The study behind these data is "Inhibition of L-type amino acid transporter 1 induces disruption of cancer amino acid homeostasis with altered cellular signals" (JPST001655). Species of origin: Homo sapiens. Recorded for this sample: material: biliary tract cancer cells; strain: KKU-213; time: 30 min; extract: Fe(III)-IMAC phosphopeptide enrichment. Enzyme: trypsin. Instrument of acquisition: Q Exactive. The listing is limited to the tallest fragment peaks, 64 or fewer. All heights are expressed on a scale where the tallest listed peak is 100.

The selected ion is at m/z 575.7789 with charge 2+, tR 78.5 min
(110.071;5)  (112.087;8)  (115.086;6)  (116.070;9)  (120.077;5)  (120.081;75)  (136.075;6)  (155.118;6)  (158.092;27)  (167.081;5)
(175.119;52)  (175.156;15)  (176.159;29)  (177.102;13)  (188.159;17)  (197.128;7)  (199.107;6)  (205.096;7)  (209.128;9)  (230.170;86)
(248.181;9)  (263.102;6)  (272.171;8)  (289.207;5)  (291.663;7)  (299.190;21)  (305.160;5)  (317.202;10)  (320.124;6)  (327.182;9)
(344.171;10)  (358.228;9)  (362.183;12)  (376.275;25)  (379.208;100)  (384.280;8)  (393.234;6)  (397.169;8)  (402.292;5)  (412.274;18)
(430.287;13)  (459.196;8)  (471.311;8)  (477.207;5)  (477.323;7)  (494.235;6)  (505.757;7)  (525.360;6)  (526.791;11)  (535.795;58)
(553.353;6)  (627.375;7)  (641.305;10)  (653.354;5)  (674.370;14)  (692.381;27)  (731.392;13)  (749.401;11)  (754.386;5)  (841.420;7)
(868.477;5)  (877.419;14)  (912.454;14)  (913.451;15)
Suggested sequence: [TMT6plex]-S[Phospho]IFDGFR
Estimated confidence: 99%
Elemental formula: C47[13C]4H77N11[15N]O16P; Theoretical neutral mass: 1149.5423 Da; Intensity explained: 48%; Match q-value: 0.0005; Protein: UBX domain-containing protein 7 (UBXN7, O94888); Species: Homo sapiens; Order not fixed by the main ion series: G5-F6
Peak assignments: {"R-NH3 immonium": 112.09, "F immonium": 120.08, "y1-NH3": 158.09, "y1": 175.12, "cleaved tag": 230.17, "y2-NH3": 305.16, "int(FDG)": 320.12, "y3-NH3": 362.18, "y3": 379.21, "b1": 397.17, "b2-H3PO4": 412.27, "y4-NH3": 477.21, "y4": 494.24, "precursor-H3PO4^2": 526.79, "y5": 641.31, "b4-H3PO4": 674.37, "b5-H3PO4": 731.39, "y6": 754.39}